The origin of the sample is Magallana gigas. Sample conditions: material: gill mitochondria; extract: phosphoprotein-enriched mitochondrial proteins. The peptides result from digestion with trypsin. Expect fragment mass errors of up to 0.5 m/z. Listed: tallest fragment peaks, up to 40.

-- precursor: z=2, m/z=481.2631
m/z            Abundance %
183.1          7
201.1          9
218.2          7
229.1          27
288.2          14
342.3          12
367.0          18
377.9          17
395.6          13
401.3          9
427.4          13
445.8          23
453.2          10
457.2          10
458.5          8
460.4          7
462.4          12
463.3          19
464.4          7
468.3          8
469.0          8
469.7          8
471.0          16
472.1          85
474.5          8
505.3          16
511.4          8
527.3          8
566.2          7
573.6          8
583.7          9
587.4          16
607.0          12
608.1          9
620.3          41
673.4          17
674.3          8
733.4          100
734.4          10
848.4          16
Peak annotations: 201.1 is a2; 229.1 is b2; 342.3 is b3; 457.2 is b4; 472.1 is parent-H2O++; 505.3 is y5; 620.3 is y6; 733.4 is y7; 734.4 is y7 13C; 848.4 is y8
Sequence: LDLDSAVTK - high, 99%
Calculated monoisotopic mass: 960.5128 Da
Explained intensity: 50%
Bond coverage: 4 of 8
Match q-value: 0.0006